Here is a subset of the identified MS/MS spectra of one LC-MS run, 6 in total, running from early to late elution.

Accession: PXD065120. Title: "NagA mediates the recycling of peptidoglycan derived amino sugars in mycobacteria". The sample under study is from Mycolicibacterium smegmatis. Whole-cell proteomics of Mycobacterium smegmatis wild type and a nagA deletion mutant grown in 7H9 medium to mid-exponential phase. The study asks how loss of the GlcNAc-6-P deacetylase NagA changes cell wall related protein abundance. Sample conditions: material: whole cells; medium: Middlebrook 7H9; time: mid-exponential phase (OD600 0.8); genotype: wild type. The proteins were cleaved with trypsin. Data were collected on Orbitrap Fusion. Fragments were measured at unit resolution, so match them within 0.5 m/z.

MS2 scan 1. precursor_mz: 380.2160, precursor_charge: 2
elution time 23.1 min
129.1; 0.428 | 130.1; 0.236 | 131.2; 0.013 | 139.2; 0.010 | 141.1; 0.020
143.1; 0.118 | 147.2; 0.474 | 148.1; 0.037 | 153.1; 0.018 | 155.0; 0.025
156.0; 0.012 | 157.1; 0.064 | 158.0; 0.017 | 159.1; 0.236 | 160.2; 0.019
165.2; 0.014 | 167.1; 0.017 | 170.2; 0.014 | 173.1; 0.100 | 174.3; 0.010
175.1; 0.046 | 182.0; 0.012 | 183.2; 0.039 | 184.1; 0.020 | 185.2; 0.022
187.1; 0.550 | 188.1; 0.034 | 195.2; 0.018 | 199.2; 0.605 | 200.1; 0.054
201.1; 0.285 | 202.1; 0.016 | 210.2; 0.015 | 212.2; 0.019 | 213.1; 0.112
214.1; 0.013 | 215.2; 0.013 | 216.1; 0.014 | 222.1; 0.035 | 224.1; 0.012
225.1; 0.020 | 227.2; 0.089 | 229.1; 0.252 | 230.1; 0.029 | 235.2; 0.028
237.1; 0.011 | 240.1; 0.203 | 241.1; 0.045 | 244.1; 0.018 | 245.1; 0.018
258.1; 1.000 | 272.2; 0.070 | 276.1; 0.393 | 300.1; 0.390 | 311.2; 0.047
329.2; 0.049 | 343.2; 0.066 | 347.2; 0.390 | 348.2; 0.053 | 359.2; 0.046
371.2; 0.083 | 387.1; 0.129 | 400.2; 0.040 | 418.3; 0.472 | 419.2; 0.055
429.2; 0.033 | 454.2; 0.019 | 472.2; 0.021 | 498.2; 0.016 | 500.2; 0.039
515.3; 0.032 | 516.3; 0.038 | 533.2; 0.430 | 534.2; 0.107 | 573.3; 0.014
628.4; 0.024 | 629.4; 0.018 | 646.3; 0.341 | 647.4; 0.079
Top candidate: ILDAAEK (prob. 99%)
Monoisotopic mass: 758.4174 Da; Share of listed intensity explained: 57%; Species: Mycolicibacterium smegmatis
Peak annotations:
| m/z | ion |
|---|---|
| 129.1 | y1-18 |
| 147.2 | y1 |
| 199.2 | a2 |
| 227.2 | b2 |
| 258.1 | y2-18 or y5-18^2 |
| 276.1 | y2 |
| 329.2 | y3-18 |
| 347.2 | y3 |
| 371.2 | prec-18^2 |
| 400.2 | y4-18 |
| 418.3 | y4 |
| 419.2 | y4+i |
| 515.3 | y5-18 |
| 516.3 | y5-17 |
| 533.2 | y5 |
| 534.2 | y5+i |
| 628.4 | y6-18 |
| 646.3 | y6 |
| 647.4 | y6+i |

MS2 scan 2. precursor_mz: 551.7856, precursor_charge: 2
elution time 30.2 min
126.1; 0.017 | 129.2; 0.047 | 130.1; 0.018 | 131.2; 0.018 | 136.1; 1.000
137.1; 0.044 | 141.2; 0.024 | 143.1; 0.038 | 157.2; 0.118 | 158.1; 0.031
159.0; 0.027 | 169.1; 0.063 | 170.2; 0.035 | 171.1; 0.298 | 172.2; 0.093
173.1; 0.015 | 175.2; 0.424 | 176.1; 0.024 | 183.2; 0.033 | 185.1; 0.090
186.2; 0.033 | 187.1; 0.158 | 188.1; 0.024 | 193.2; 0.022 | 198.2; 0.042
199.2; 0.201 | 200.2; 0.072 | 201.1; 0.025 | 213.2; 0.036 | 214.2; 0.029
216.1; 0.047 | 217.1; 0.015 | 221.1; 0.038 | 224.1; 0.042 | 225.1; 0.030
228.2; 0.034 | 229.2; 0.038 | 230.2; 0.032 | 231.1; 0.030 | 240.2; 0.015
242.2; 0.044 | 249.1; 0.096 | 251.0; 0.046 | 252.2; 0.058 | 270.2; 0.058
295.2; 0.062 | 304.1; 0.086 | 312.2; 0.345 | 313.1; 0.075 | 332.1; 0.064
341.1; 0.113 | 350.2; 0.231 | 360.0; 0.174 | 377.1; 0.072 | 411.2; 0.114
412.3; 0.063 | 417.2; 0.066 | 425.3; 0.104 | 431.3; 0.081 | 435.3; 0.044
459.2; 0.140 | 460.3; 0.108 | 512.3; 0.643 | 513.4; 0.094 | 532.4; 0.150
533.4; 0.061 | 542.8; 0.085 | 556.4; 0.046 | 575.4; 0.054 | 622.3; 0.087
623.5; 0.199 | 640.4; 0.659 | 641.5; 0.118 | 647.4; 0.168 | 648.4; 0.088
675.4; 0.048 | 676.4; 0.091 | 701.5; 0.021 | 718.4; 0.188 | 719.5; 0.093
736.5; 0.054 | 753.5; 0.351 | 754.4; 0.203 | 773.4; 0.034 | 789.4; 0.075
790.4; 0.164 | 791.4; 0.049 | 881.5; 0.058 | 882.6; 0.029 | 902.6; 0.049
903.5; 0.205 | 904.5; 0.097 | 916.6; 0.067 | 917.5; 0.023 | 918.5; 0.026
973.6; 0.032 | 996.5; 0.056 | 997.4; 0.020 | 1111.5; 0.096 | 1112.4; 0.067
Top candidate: EGYLQSIHR (prob. 99%)
Monoisotopic mass: 1101.5567 Da; Share of listed intensity explained: 50%
Peak annotations:
| m/z | ion |
|---|---|
| 136.1 | imm Y |
| 157.2 | y1-18 |
| 169.1 | b2-18 |
| 175.2 | y1 |
| 187.1 | b2 |
| 295.2 | y2-17 |
| 312.2 | y2 |
| 332.1 | b3-18 |
| 350.2 | b3 |
| 425.3 | y3 |
| 435.3 | a4 |
| 459.2 | y7^2 |
| 512.3 | y4 |
| 513.4 | y4+i |
| 542.8 | prec-18^2 |
| 622.3 | y5-18 |
| 640.4 | y5 |
| 641.5 | y5+i |
| 736.5 | y6-17 |
| 753.5 | y6 |
| 754.4 | y6+i |
| 773.4 | b7-18 |
| 916.6 | y7 |
| 917.5 | y7+i |

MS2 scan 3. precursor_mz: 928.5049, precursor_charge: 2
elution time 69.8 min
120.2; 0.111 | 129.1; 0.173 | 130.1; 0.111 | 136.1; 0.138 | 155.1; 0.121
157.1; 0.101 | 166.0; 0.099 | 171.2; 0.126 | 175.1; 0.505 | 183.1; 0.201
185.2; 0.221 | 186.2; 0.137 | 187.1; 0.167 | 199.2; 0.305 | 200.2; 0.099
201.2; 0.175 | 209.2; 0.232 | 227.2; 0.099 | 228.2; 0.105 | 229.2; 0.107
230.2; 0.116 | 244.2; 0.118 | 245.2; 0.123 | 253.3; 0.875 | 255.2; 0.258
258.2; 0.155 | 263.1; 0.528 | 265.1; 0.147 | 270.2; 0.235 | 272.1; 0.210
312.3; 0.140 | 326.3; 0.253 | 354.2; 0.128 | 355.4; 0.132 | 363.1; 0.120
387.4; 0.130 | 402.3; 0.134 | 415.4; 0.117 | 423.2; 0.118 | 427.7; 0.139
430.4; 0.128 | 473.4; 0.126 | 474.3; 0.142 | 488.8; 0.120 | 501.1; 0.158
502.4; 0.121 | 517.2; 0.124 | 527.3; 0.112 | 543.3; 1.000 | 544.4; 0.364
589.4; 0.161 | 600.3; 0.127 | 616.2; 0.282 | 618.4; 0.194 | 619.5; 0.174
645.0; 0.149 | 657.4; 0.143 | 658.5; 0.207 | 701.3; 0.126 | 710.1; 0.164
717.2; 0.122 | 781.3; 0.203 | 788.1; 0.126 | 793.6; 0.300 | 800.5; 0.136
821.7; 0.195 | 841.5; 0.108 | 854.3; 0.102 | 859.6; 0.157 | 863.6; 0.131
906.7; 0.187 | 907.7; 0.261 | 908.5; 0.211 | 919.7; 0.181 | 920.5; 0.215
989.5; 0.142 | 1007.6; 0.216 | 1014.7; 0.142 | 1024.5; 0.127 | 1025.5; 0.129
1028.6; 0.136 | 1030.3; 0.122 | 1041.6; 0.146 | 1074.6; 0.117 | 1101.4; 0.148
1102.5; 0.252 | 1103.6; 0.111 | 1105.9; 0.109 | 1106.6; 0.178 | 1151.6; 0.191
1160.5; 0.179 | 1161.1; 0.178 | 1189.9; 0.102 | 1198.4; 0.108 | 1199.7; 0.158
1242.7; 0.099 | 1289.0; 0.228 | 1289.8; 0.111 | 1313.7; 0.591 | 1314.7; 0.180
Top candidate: LRPTFGAVNLEDISAPR (prob. 90%)
Monoisotopic mass: 1854.9952 Da; Share of listed intensity explained: 26%
Peak annotations:
| m/z | ion |
|---|---|
| 120.2 | imm F |
| 175.1 | y1 |
| 253.3 | b2-17 |
| 255.2 | y2-17 |
| 270.2 | b2 |
| 272.1 | y2 |
| 543.3 | y5 |
| 544.4 | y5+i |
| 658.5 | y6 |
| 919.7 | prec-18^2 |
| 1313.7 | b12 |
| 1314.7 | b12+i |

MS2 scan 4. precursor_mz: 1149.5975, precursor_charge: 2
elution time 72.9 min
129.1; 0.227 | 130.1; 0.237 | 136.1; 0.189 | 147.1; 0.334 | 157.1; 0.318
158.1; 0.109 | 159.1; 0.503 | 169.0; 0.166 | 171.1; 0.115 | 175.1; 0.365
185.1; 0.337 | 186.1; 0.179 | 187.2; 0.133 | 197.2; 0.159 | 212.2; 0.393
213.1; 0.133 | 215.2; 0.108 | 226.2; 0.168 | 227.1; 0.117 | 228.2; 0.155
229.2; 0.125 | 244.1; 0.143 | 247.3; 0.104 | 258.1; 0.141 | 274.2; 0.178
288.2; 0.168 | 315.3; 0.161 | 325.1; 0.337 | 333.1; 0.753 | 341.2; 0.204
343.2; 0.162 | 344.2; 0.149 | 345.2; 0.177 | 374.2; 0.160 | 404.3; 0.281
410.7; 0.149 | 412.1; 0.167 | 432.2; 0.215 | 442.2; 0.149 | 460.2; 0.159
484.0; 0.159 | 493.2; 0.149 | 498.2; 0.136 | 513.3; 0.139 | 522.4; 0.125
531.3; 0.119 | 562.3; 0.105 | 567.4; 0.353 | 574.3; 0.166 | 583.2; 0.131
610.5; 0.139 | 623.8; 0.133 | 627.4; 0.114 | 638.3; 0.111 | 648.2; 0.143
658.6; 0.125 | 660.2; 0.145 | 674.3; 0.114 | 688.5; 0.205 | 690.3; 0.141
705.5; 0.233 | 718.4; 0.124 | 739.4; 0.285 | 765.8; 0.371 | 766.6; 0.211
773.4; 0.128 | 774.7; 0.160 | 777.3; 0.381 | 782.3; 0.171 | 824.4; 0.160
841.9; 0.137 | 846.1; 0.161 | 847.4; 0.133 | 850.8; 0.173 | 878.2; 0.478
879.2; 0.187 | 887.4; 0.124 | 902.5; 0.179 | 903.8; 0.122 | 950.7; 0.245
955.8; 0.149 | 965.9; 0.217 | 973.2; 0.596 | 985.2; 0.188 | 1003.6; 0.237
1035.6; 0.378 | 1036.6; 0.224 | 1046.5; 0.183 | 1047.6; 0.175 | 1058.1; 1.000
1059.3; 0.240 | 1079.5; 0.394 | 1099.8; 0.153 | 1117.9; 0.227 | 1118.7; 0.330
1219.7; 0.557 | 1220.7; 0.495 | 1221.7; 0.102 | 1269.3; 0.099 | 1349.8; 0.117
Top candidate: AIPNLSVVRPGDPNETAYAWK (prob. 99%)
Monoisotopic mass: 2297.1804 Da; Share of listed intensity explained: 26%; Species: Mycolicibacterium smegmatis
Peak annotations:
| m/z | ion |
|---|---|
| 129.1 | y1-18 |
| 130.1 | y1-17 |
| 136.1 | imm Y |
| 147.1 | y1 |
| 157.1 | a2 |
| 159.1 | imm W |
| 185.1 | b2 |
| 333.1 | y2 |
| 404.3 | y3 |
| 567.4 | y4 |
| 638.3 | y5 |
| 739.4 | y6 |
| 950.7 | b9 |
| 1079.5 | y9 |
| 1219.7 | b12 |
| 1220.7 | b12+i |

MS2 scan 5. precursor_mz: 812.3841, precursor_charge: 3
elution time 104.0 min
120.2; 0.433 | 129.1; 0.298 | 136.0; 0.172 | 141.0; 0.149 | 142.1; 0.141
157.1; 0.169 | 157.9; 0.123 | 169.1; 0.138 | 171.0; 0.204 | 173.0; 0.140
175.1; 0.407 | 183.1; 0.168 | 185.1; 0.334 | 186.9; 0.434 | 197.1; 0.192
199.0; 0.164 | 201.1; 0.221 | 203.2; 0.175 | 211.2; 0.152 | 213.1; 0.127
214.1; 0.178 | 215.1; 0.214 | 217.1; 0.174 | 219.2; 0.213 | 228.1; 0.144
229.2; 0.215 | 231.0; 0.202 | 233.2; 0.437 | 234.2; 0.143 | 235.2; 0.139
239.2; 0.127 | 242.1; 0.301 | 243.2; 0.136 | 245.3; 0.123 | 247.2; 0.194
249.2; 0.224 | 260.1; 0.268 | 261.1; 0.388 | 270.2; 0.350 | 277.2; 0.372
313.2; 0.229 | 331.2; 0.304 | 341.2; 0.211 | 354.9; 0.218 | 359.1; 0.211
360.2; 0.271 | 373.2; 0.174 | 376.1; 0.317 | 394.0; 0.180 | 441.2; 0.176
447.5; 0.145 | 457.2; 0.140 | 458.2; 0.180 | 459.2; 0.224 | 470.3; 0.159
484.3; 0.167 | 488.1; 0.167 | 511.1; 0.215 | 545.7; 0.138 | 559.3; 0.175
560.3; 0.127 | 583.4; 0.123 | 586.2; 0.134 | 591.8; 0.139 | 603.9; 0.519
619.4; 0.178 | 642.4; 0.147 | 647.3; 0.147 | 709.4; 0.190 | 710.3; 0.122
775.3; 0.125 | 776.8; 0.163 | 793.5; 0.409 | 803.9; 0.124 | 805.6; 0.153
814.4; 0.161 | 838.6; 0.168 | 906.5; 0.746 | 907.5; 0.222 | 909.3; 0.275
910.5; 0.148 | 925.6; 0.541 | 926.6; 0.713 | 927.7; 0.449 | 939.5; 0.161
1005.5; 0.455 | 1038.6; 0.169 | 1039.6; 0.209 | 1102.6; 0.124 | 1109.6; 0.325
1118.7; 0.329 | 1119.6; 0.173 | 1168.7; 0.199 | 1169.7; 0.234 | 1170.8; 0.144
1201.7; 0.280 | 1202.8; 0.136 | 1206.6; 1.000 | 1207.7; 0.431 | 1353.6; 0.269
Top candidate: LTDFMVEFVFPAEAEYHAYR (prob. 90%)
Monoisotopic mass: 2434.1304 Da; Share of listed intensity explained: 21%
Peak annotations:
| m/z | ion |
|---|---|
| 120.2 | imm F |
| 136.0 | imm Y |
| 175.1 | y1 |
| 197.1 | b2-18 |
| 215.1 | b2 |
| 459.2 | b4-18 |
| 603.9 | y10^2 |
| 709.4 | y5 |
| 909.3 | y7 |
| 910.5 | y7+i |
| 1038.6 | y8 |
| 1109.6 | y9 |
| 1206.6 | y10 |
| 1207.7 | y10+i |
| 1353.6 | y11 |

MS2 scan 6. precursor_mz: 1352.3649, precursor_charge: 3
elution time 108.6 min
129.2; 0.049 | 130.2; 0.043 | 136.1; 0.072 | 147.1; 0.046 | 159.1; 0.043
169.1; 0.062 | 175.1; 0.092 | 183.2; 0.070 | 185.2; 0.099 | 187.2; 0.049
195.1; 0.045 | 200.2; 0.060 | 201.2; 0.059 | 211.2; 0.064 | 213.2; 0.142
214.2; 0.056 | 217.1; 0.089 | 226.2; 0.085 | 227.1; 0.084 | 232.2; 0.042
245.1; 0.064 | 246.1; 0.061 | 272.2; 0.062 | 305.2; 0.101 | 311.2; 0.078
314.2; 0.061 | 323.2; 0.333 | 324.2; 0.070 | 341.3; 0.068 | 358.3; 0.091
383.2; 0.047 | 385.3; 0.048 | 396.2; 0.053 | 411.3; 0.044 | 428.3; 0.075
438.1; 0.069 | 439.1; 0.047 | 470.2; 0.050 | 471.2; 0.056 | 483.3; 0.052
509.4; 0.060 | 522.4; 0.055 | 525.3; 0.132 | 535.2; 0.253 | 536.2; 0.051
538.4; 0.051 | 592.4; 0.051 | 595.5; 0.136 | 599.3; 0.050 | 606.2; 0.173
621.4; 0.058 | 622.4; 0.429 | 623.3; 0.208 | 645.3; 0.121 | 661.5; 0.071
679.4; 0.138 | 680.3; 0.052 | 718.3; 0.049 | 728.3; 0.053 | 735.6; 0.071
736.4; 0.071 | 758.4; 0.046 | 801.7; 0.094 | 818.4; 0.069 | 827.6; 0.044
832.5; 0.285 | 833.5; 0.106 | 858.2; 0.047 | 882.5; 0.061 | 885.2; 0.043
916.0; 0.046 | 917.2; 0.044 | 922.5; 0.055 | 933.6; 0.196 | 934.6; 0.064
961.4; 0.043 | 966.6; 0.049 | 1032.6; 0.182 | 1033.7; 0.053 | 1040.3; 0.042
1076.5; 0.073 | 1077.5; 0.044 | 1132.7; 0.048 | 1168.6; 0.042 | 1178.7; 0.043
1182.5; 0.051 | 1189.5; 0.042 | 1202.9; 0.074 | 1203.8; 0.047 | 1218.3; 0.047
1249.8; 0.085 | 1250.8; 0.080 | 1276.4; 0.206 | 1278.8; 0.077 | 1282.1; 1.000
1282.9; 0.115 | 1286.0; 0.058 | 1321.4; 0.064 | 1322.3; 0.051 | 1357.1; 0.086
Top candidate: VLPPQPDAPEEDLVSLIYFYEANHDAVVTPLPPPVGR (prob. 90%)
Monoisotopic mass: 4054.0728 Da; Share of listed intensity explained: 43%
Peak annotations:
| m/z | ion |
|---|---|
| 136.1 | imm Y |
| 175.1 | y1 |
| 185.2 | a2 |
| 195.1 | b2-18 |
| 213.2 | b2 |
| 232.2 | y2 |
| 314.2 | y3-17 |
| 428.3 | y4 |
| 525.3 | y5 |
| 535.2 | b5 |
| 536.2 | b5+i |
| 622.4 | y6 |
| 623.3 | y6+i |
| 735.6 | y7 |
| 818.4 | b8 |
| 832.5 | y8 |
| 833.5 | y8+i |
| 933.6 | y9 |
| 934.6 | y9+i |
| 966.6 | y18^2 |
| 1032.6 | y10 |
| 1033.7 | y10+i |
| 1202.9 | y12 |
| 1203.8 | y12+i |
| 1282.1 | y35^3 |